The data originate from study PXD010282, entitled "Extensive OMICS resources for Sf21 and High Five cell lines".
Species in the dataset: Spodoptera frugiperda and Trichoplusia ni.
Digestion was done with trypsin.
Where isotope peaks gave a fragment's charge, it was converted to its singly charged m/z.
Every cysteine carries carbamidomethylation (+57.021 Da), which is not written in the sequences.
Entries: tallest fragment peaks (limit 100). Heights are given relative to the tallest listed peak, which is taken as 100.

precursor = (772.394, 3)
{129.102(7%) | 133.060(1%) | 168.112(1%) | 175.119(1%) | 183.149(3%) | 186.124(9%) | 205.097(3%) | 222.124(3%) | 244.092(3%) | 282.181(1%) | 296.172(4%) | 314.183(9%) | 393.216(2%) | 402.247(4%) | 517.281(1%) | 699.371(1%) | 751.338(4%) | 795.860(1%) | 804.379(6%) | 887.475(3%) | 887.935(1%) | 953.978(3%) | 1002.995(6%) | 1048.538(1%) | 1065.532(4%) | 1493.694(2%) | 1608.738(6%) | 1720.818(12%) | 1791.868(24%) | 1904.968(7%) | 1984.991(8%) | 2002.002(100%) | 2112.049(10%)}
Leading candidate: GKQPIALNNTFEDDVRDNLR
Estimated confidence: 99%
Runners-up: -
Modifications: none
Molecular formula: C98H159N31O34
Explained intensity: 83%
Bond coverage: 11 of 19
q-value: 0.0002
What each peak is: 168.112 b2-H2O; 175.119 y1; 186.124 b2; 282.181 int. PIA; 296.172 b3-H2O; 314.183 b3; 402.247 y3; 517.281 y4; 795.860 y13-NH3++; 804.379 y13++; 887.475 y7; 887.935 y15-NH3++; 1065.532 y18++; 1493.694 y12; 1720.818 y14; 1791.868 y15; 1904.968 y16; 1984.991 y17-NH3; 2002.002 y17; 2112.049 y18-H2O